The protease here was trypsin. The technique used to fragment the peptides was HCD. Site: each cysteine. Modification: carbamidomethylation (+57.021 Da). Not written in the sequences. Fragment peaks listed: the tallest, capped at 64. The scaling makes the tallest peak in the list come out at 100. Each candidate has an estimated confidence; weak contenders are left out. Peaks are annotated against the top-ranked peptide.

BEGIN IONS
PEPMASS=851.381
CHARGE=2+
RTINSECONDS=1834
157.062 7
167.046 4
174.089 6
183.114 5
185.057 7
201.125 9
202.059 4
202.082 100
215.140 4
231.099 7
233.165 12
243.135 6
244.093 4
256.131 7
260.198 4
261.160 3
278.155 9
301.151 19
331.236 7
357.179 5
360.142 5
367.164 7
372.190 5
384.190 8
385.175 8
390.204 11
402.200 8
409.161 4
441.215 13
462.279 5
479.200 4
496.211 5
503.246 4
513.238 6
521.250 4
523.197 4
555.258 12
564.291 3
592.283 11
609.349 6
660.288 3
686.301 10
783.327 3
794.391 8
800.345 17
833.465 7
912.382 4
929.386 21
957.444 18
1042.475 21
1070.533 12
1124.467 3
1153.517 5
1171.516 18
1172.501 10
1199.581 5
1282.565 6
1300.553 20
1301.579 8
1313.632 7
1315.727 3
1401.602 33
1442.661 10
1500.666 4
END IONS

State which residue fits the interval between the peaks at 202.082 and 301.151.
That is a gap of 99.069, so it matches valine (V) (residue mass 99.068).

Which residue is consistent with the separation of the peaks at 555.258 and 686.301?
Peak-to-peak difference 131.043; matches methionine (M), residue mass 131.040.

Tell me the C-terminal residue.
It is lysine (K).

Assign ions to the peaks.
202.082	b2
1401.602	y11
1042.475	y8
929.386	y7
1300.553	y10
301.151	b3
1171.516	y9
800.345	y6
441.215	y3
555.258	y4
686.301	y5
278.155	y2
201.125	int. VT
384.190	b4-H2O
402.200	b4
385.175	b4-NH3
185.057	b2-NH3
231.099	int. TE
174.089	a2
243.135	int. EL
1282.565	y10-H2O
513.238	b5-H2O
357.179	int. LEN
360.142	int. TEE
1153.517	y9-H2O
183.114	int. VT-H2O
244.093	int. EN
215.140	int. EL-CO
523.197	int. NMNY
1500.666	y12
660.288	b6
783.327	y6-NH3

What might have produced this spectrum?
SNVTEELENMNYMK
Probability correct: 0.99

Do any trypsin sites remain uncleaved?
None present.